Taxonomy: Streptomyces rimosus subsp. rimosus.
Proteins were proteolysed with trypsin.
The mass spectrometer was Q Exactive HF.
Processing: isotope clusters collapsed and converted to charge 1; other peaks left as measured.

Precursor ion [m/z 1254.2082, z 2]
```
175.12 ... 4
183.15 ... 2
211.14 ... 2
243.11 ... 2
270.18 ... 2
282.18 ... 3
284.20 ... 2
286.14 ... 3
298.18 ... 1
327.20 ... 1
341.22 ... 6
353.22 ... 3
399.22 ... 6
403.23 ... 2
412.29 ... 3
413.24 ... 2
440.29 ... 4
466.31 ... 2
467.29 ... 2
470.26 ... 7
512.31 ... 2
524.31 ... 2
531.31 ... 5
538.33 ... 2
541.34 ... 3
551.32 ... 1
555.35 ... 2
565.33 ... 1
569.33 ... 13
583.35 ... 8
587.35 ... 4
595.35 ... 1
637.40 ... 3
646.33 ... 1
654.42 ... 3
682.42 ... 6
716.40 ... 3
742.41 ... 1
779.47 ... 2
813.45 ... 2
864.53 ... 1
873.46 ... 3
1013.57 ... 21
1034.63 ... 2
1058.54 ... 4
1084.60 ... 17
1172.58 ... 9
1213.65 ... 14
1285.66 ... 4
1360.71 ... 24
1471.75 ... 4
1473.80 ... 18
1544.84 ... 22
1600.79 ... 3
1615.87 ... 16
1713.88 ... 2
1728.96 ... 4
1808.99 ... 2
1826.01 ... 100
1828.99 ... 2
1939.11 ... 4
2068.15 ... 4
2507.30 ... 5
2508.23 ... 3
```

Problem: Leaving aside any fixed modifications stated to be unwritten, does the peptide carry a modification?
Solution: Nope.

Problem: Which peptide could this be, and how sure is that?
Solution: AVLGVELPIAALFEAPTVEALVER
Est. probability: 99%

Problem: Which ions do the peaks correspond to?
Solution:
- 211.14: LP internal
- 270.18: VLG internal
- 282.18: PIA internal
- 284.20: b3
- 286.14: GVE internal
- 298.18: PTV internal
- 341.22: b4
- 353.22: PIAA internal
- 399.22: LGVE internal
- 403.23: y3
- 412.29: a5
- 440.29: b5
- 466.31: PIAAL internal
- 541.34: a6
- 551.32: b6-H2O
- 569.33: b6
- 587.35: y5
- 654.42: a7
- 682.42: b7
- 716.40: y6
- 779.47: b8
- 1013.57: y9
- 1034.63: b11
- 1084.60: y10
- 1213.65: y11
- 1360.71: y12
- 1473.80: y13
- 1544.84: y14
- 1615.87: y15
- 1728.96: y16
- 1808.99: y17-NH3
- 1826.01: y17
- 1939.11: y18
- 2068.15: y19